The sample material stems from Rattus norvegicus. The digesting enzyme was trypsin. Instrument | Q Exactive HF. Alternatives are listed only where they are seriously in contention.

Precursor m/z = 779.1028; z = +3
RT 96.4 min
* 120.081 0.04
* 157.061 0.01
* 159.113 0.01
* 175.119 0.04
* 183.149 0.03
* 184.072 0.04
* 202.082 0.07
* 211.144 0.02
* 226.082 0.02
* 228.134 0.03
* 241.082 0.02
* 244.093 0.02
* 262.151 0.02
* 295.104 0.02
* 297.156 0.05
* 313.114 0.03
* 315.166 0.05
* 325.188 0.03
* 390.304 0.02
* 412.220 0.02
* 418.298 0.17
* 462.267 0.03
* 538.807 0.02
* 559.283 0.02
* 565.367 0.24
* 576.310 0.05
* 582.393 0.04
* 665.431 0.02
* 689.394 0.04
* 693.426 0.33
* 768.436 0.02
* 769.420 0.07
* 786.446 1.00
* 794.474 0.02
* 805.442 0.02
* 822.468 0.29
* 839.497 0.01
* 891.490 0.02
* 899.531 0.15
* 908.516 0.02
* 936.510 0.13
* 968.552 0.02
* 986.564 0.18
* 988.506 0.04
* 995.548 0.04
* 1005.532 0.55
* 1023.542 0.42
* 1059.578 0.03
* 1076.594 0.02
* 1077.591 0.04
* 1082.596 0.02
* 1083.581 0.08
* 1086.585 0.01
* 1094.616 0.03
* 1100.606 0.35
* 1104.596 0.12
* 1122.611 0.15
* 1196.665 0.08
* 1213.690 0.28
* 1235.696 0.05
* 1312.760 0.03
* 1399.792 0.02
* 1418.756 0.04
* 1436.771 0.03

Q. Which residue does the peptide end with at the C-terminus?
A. Arginine, i.e. R.

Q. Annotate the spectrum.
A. y7 (786.45) | b6-H2O (1005.53) | b6 (1023.54) | y10 (1100.61) | b3 (693.43) | b4 (822.47) | y11 (1213.69) | b2 (565.37) | y9 (986.56) | b1 (418.30) | b7 (1122.61) | y8 (899.53) | b5 (936.51) | b7-H2O (1104.60) | y11-NH3 (1196.67) | y10-NH3 (1083.58) | y7-NH3 (769.42) | NS internal (202.08) | y5 (576.31) | LNS-H2O internal (297.16) | LNS internal (315.17) | b8 (1235.70) | y6 (689.39) | NS-H2O internal (184.07) | imm(F) (120.08) | b10-H2O (1418.76) | a6 (995.55) | y1 (175.12) | b10 (1436.77) | PLN internal (325.19) | a7 (1094.62) | y12 (1312.76) | LP-CO internal (183.15) | y4 (462.27) | LN internal (228.13) | NSLP internal (412.22) | y7-H2O (768.44) | a3 (665.43) | a4 (794.47) | b4-NH3 (805.44) | y10-H2O (1082.60) | y9-H2O (968.55) | y2 (262.15) | LP internal (211.14) | a1 (390.30) | EN-H2O internal (226.08) | y13 (1399.79) | a5 (908.52) | y5-NH3 (559.28) | EN internal (244.09)

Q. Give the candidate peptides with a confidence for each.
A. (+304.21)-LFQENSVLNSLPLNSLSR
Reliability: 0.99